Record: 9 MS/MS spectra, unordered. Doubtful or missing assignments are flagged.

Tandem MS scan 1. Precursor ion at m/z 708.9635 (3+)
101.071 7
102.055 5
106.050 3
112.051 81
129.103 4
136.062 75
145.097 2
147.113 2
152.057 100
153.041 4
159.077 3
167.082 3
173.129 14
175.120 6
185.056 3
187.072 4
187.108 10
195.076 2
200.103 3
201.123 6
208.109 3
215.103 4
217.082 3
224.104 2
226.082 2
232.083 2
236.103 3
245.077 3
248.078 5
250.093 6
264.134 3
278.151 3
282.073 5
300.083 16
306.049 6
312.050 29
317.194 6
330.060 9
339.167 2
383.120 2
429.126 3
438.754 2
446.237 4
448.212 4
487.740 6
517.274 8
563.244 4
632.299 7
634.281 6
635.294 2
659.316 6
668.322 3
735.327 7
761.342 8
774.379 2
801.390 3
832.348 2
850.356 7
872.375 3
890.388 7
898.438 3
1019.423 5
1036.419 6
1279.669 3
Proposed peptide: TVSS(ph)PPPGSAQGEDTADRGES
Probability correct: 50%
Lower-ranked matches: TVS(ph)SPPPGSAQGEDTADRGES (prob. 25%); TVSSPPPGS(ph)AQGEDTADRGES (prob. 15%)
The site of the modification is ambiguous.
Explained peaks, assuming the first:
101.071 7 Q immonium
102.055 5 E immonium
106.050 3 y1
112.051 81 ?
129.103 4 ?
136.062 75 ?
145.097 2 ?
147.113 2 ?
152.057 100 ?
153.041 4 ?
159.077 3 ?
167.082 3 ?
173.129 14 a2
175.120 6 ?
185.056 3 ?
187.072 4 ?
187.108 10 ?
195.076 2 ?
200.103 3 ?
201.123 6 b2
208.109 3 ?
215.103 4 ?
217.082 3 y2-H2O
224.104 2 ?
226.082 2 ?
232.083 2 ?
236.103 3 ?
245.077 3 ?
248.078 5 ?
250.093 6 ?
264.134 3 ?
278.151 3 ?
282.073 5 ?
300.083 16 ?
306.049 6 ?
312.050 29 ?
317.194 6 ?
330.060 9 ?
339.167 2 ?
383.120 2 ?
429.126 3 ?
438.754 2 ?
446.237 4 ?
448.212 4 y4
487.740 6 ?
517.274 8 ?
563.244 4 y5
632.299 7 ?
634.281 6 y6
635.294 2 ?
659.316 6 ?
668.322 3 ?
735.327 7 y7
761.342 8 ?
774.379 2 ?
801.390 3 ?
832.348 2 y8-H2O
850.356 7 y8
872.375 3 ?
890.388 7 ?
898.438 3 ?
1019.423 5 ?
1036.419 6 y10
1279.669 3 ?

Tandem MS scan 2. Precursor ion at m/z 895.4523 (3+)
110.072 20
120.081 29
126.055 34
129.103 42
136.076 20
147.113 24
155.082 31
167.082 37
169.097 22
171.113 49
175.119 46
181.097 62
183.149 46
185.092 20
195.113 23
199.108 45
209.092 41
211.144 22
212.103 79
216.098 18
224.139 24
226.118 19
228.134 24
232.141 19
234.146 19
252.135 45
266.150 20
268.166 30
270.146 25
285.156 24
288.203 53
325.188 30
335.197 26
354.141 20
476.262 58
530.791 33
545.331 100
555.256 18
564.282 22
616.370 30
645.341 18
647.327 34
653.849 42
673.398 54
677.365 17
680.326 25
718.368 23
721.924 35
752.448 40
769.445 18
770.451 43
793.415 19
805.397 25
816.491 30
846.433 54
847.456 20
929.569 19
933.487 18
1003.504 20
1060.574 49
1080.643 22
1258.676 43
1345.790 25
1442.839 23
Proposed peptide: LNGINS(ph)PPASPNLAPTPGLLTSDMVK
Probability correct: 75%
Lower-ranked matches: LNGINSPPAS(ph)PNLAPTPGLLTSDMVK (prob. 15%)
The site of the modification is ambiguous.
Explained peaks, assuming the first:
110.072 20 ?
120.081 29 ?
126.055 34 ?
129.103 42 y1-H2O
136.076 20 ?
147.113 24 y1
155.082 31 ?
167.082 37 ?
169.097 22 ?
171.113 49 ?
175.119 46 ?
181.097 62 ?
183.149 46 ?
185.092 20 ?
195.113 23 ?
199.108 45 ?
209.092 41 ?
211.144 22 ?
212.103 79 ?
216.098 18 ?
224.139 24 ?
226.118 19 ?
228.134 24 b2
232.141 19 ?
234.146 19 ?
252.135 45 ?
266.150 20 ?
268.166 30 ?
270.146 25 ?
285.156 24 b3
288.203 53 ?
325.188 30 ?
335.197 26 ?
354.141 20 ?
476.262 58 ?
530.791 33 y10++
545.331 100 ?
555.256 18 ?
564.282 22 ?
616.370 30 ?
645.341 18 ?
647.327 34 ?
653.849 42 ?
673.398 54 ?
677.365 17 ?
680.326 25 y6
718.368 23 ?
721.924 35 ?
752.448 40 ?
769.445 18 ?
770.451 43 ?
793.415 19 y7
805.397 25 ?
816.491 30 ?
846.433 54 ?
847.456 20 ?
929.569 19 ?
933.487 18 b10-H3PO4
1003.504 20 ?
1060.574 49 y10
1080.643 22 ?
1258.676 43 y12
1345.790 25 ?
1442.839 23 ?

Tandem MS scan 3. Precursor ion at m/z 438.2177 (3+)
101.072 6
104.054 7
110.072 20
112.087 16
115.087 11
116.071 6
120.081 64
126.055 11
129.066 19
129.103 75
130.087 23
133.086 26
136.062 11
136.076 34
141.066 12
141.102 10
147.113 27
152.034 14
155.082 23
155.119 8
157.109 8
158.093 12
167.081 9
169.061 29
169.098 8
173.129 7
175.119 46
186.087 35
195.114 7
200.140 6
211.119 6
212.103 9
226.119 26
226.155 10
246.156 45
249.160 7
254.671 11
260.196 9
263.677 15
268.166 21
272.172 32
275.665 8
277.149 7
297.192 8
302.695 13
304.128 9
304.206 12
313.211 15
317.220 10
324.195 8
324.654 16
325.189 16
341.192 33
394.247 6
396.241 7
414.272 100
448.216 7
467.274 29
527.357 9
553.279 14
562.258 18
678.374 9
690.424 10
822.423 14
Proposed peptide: RKSS(ph)LVNSDAR
Probability correct: 55%
Lower-ranked matches: RKS(ph)SLVNSDAR (prob. 30%)
The site of the modification is ambiguous.
Explained peaks, assuming the first:
101.072 6 ?
104.054 7 ?
110.072 20 ?
112.087 16 R-NH3 immonium
115.087 11 ?
116.071 6 ?
120.081 64 ?
126.055 11 ?
129.066 19 ?
129.103 75 ?
130.087 23 ?
133.086 26 ?
136.062 11 ?
136.076 34 ?
141.066 12 ?
141.102 10 ?
147.113 27 ?
152.034 14 ?
155.082 23 ?
155.119 8 ?
157.109 8 y1-H2O
158.093 12 y1-NH3
167.081 9 ?
169.061 29 ?
169.098 8 ?
173.129 7 ?
175.119 46 y1
186.087 35 ?
195.114 7 ?
200.140 6 ?
211.119 6 ?
212.103 9 ?
226.119 26 ?
226.155 10 ?
246.156 45 y2
249.160 7 ?
254.671 11 ?
260.196 9 ?
263.677 15 ?
268.166 21 ?
272.172 32 ?
275.665 8 ?
277.149 7 ?
297.192 8 ?
302.695 13 ?
304.128 9 ?
304.206 12 ?
313.211 15 ?
317.220 10 ?
324.195 8 ?
324.654 16 ?
325.189 16 ?
341.192 33 ?
394.247 6 ?
396.241 7 ?
414.272 100 ?
448.216 7 y4
467.274 29 ?
527.357 9 ?
553.279 14 ?
562.258 18 y5
678.374 9 ?
690.424 10 ?
822.423 14 ?

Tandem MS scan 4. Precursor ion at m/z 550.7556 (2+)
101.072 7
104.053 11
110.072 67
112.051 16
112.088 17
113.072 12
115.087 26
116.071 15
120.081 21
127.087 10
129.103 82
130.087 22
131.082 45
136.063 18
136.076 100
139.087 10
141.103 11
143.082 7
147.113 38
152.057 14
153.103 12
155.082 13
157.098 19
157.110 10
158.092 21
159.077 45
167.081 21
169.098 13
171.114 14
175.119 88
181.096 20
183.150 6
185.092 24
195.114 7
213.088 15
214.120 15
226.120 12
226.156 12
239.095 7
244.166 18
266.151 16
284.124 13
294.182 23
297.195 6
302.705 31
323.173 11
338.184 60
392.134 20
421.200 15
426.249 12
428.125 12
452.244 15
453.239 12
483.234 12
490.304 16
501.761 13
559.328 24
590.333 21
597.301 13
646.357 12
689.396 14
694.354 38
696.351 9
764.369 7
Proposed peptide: SATPSS(ph)PVFK
Probability correct: 80%
Lower-ranked matches: SATPS(ph)SPVFK (prob. 15%)
The site of the modification is ambiguous.
Explained peaks, assuming the first:
101.072 7 ?
104.053 11 ?
110.072 67 ?
112.051 16 ?
112.088 17 ?
113.072 12 ?
115.087 26 ?
116.071 15 ?
120.081 21 F immonium
127.087 10 ?
129.103 82 y1-H2O
130.087 22 y1-NH3
131.082 45 a2
136.063 18 ?
136.076 100 ?
139.087 10 ?
141.103 11 ?
143.082 7 ?
147.113 38 y1
152.057 14 ?
153.103 12 ?
155.082 13 ?
157.098 19 ?
157.110 10 ?
158.092 21 ?
159.077 45 b2
167.081 21 ?
169.098 13 ?
171.114 14 ?
175.119 88 ?
181.096 20 ?
183.150 6 ?
185.092 24 ?
195.114 7 ?
213.088 15 ?
214.120 15 ?
226.120 12 ?
226.156 12 ?
239.095 7 ?
244.166 18 ?
266.151 16 ?
284.124 13 ?
294.182 23 y2
297.195 6 ?
302.705 31 ?
323.173 11 ?
338.184 60 ?
392.134 20 ?
421.200 15 y7++
426.249 12 ?
428.125 12 ?
452.244 15 ?
453.239 12 ?
483.234 12 ?
490.304 16 y4
501.761 13 ?
559.328 24 y5-H3PO4
590.333 21 ?
597.301 13 ?
646.357 12 y6-H3PO4
689.396 14 ?
694.354 38 ?
696.351 9 ?
764.369 7 ?

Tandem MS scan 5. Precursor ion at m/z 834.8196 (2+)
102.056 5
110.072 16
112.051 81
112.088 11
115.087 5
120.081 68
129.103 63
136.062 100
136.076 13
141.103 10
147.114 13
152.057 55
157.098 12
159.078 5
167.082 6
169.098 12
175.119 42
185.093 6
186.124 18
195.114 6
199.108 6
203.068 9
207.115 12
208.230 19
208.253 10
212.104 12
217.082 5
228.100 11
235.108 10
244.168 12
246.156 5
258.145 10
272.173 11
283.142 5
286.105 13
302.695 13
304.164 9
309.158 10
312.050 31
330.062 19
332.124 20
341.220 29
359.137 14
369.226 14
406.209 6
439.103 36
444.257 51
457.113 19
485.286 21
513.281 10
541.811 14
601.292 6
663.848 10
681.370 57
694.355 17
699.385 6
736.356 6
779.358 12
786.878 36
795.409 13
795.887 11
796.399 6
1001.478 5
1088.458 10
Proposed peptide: DSFAS(ph)STNPAS(ph)PTAR
Probability correct: 75%
Lower-ranked matches: DSFASS(ph)TNPAS(ph)PTAR (prob. 15%)
The site of the modification is ambiguous.
Explained peaks, assuming the first:
102.056 5 ?
110.072 16 ?
112.051 81 ?
112.088 11 R-NH3 immonium
115.087 5 ?
120.081 68 F immonium
129.103 63 ?
136.062 100 ?
136.076 13 ?
141.103 10 ?
147.114 13 ?
152.057 55 ?
157.098 12 ?
159.078 5 ?
167.082 6 ?
169.098 12 ?
175.119 42 y1
185.093 6 ?
186.124 18 ?
195.114 6 ?
199.108 6 ?
203.068 9 b2
207.115 12 ?
208.230 19 ?
208.253 10 ?
212.104 12 ?
217.082 5 ?
228.100 11 ?
235.108 10 ?
244.168 12 ?
246.156 5 y2
258.145 10 ?
272.173 11 ?
283.142 5 NPA internal
286.105 13 ?
302.695 13 ?
304.164 9 ?
309.158 10 ?
312.050 31 ?
330.062 19 ?
332.124 20 b3-H2O
341.220 29 ?
359.137 14 ?
369.226 14 ?
406.209 6 ?
439.103 36 ?
444.257 51 y4
457.113 19 ?
485.286 21 ?
513.281 10 y5-H3PO4
541.811 14 ?
601.292 6 ?
663.848 10 ?
681.370 57 y7-H3PO4
694.355 17 ?
699.385 6 ?
736.356 6 ?
779.358 12 ?
786.878 36 ?
795.409 13 y8-H3PO4
795.887 11 ?
796.399 6 ?
1001.478 5 ?
1088.458 10 ?

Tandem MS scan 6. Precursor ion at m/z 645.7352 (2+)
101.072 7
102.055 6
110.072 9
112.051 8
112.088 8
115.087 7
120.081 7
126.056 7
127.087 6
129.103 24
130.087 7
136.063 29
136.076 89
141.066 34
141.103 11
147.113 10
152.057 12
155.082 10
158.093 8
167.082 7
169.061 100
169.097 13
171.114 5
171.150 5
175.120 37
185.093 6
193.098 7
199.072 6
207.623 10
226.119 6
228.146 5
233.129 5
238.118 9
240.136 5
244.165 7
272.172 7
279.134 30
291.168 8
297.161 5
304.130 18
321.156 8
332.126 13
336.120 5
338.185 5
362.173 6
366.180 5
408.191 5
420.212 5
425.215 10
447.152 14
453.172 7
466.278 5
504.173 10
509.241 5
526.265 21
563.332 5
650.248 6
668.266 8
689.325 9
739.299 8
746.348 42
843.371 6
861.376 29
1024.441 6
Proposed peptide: (ac)-S(ph)GYDGYTSYR
Probability correct: 99%
Explained peaks:
101.072 7 ?
102.055 6 ?
110.072 9 ?
112.051 8 ?
112.088 8 R-NH3 immonium
115.087 7 ?
120.081 7 ?
126.056 7 ?
127.087 6 ?
129.103 24 ?
130.087 7 ?
136.063 29 ?
136.076 89 Y immonium
141.066 34 ?
141.103 11 ?
147.113 10 ?
152.057 12 ?
155.082 10 ?
158.093 8 y1-NH3
167.082 7 ?
169.061 100 b2-H3PO4
169.097 13 ?
171.114 5 ?
171.150 5 ?
175.120 37 y1
185.093 6 ?
193.098 7 ?
199.072 6 ?
207.623 10 ?
226.119 6 ?
228.146 5 ?
233.129 5 ?
238.118 9 ?
240.136 5 ?
244.165 7 ?
272.172 7 ?
279.134 30 ?
291.168 8 ?
297.161 5 ?
304.130 18 ?
321.156 8 y2-NH3
332.126 13 b3-H3PO4
336.120 5 GYD internal
338.185 5 y2
362.173 6 ?
366.180 5 ?
408.191 5 y3-NH3
420.212 5 ?
425.215 10 y3
447.152 14 b4-H3PO4
453.172 7 ?
466.278 5 ?
504.173 10 b5-H3PO4
509.241 5 y4-NH3
526.265 21 y4
563.332 5 ?
650.248 6 ?
668.266 8 ?
689.325 9 y5
739.299 8 ?
746.348 42 y6
843.371 6 y7-H2O
861.376 29 y7
1024.441 6 y8

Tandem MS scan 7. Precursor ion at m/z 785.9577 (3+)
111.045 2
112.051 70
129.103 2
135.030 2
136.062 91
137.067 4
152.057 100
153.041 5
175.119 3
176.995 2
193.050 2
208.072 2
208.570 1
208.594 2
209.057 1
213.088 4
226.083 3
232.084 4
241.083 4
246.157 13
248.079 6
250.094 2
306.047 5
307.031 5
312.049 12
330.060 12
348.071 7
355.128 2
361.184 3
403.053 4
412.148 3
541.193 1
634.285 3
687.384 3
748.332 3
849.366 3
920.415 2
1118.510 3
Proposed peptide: S(ph)ENGEANTSTS(ph)PTATNSADDAR
Probability correct: 50%
Lower-ranked matches: S(ph)ENGEANTS(ph)TSPTATNSADDAR (prob. 10%); SENGEANTS(ph)TS(ph)PTATNSADDAR (prob. 5%); S(ph)ENGEANTST(ph)SPTATNSADDAR (prob. 5%); other (prob. 30%)
The site of the modification is ambiguous.
Explained peaks, assuming the first:
111.045 2 ?
112.051 70 ?
129.103 2 ?
135.030 2 ?
136.062 91 ?
137.067 4 ?
152.057 100 ?
153.041 5 ?
175.119 3 y1
176.995 2 ?
193.050 2 ?
208.072 2 ?
208.570 1 ?
208.594 2 ?
209.057 1 ?
213.088 4 ?
226.083 3 ?
232.084 4 ?
241.083 4 ?
246.157 13 y2
248.079 6 ?
250.094 2 ?
306.047 5 ?
307.031 5 ?
312.049 12 ?
330.060 12 ?
348.071 7 ?
355.128 2 ?
361.184 3 y3
403.053 4 ?
412.148 3 ?
541.193 1 ?
634.285 3 y6
687.384 3 ?
748.332 3 y7
849.366 3 y8
920.415 2 y9
1118.510 3 y11

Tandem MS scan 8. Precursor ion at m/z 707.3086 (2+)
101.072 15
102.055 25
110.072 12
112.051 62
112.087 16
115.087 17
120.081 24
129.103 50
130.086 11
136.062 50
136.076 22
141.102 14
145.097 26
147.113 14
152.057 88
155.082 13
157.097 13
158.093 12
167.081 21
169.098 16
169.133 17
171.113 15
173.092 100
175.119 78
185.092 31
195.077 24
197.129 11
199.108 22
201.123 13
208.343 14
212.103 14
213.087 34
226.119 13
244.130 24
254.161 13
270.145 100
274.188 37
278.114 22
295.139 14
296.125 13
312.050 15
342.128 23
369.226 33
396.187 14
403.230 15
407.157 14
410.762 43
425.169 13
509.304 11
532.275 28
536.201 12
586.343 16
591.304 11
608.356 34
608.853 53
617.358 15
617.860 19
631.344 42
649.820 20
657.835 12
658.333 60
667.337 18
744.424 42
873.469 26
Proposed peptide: ETT(ph)EEIVEEVR
Probability correct: 50%
Lower-ranked matches: ET(ph)TEEIVEEVR (prob. 45%)
The site of the modification is ambiguous.
Explained peaks, assuming the first:
101.072 15 ?
102.055 25 a1
110.072 12 ?
112.051 62 ?
112.087 16 R-NH3 immonium
115.087 17 ?
120.081 24 ?
129.103 50 ?
130.086 11 ?
136.062 50 ?
136.076 22 ?
141.102 14 ?
145.097 26 ?
147.113 14 ?
152.057 88 ?
155.082 13 ?
157.097 13 ?
158.093 12 y1-NH3
167.081 21 ?
169.098 16 ?
169.133 17 ?
171.113 15 ?
173.092 100 ?
175.119 78 y1
185.092 31 ?
195.077 24 ?
197.129 11 ?
199.108 22 ?
201.123 13 ?
208.343 14 ?
212.103 14 ?
213.087 34 b2-H2O
226.119 13 ?
244.130 24 ?
254.161 13 ?
270.145 100 ?
274.188 37 y2
278.114 22 ?
295.139 14 ?
296.125 13 ?
312.050 15 ?
342.128 23 ?
369.226 33 ?
396.187 14 ?
403.230 15 y3
407.157 14 ?
410.762 43 ?
425.169 13 ?
509.304 11 ?
532.275 28 y4
536.201 12 ?
586.343 16 ?
591.304 11 ?
608.356 34 ?
608.853 53 ?
617.358 15 ?
617.860 19 ?
631.344 42 y5
649.820 20 ?
657.835 12 ?
658.333 60 ?
667.337 18 ?
744.424 42 y6
873.469 26 y7

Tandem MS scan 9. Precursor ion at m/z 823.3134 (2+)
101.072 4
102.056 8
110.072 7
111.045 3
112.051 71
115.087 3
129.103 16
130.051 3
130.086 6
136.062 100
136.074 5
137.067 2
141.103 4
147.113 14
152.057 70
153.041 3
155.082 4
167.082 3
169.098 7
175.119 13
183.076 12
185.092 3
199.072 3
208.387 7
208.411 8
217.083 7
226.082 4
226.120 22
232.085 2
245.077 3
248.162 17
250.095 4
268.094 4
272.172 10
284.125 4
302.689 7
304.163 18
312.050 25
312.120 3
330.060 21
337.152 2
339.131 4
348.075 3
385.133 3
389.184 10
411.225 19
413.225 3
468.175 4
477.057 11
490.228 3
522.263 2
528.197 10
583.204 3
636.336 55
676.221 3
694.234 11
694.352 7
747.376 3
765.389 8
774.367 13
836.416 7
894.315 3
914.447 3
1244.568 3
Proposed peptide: (pyro)-QAEDTS(ph)DAEPQYTK
Probability correct: 90%
Lower-ranked matches: (pyro)-QAEDT(ph)SDAEPQYTK (prob. 5%)
The site of the modification is ambiguous.
Explained peaks, assuming the first:
101.072 4 Q immonium
102.056 8 E immonium
110.072 7 ?
111.045 3 ?
112.051 71 ?
115.087 3 ?
129.103 16 y1-H2O
130.051 3 ?
130.086 6 y1-NH3
136.062 100 ?
136.074 5 Y immonium
137.067 2 ?
141.103 4 ?
147.113 14 y1
152.057 70 ?
153.041 3 ?
155.082 4 a2
167.082 3 ?
169.098 7 ?
175.119 13 ?
183.076 12 b2
185.092 3 ?
199.072 3 ?
208.387 7 ?
208.411 8 ?
217.083 7 ?
226.082 4 ?
226.120 22 ?
232.085 2 ?
245.077 3 ?
248.162 17 y2
250.095 4 ?
268.094 4 ?
272.172 10 ?
284.125 4 a3
302.689 7 ?
304.163 18 ?
312.050 25 ?
312.120 3 b3
330.060 21 ?
337.152 2 ?
339.131 4 ?
348.075 3 ?
385.133 3 ?
389.184 10 PQY internal
411.225 19 y3
413.225 3 ?
468.175 4 ?
477.057 11 ?
490.228 3 PQYT internal
522.263 2 y4-NH3
528.197 10 b5
583.204 3 ?
636.336 55 y5
676.221 3 ?
694.234 11 ?
694.352 7 ?
747.376 3 y6-H2O
765.389 8 ?
774.367 13 ?
836.416 7 y7
894.315 3 ?
914.447 3 ?
1244.568 3 ?

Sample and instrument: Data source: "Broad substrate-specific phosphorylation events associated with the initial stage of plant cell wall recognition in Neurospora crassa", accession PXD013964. Sample origin: Neurospora crassa. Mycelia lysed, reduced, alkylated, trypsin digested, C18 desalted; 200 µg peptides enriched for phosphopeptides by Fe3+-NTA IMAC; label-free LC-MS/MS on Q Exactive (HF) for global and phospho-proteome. Cleaved with trypsin.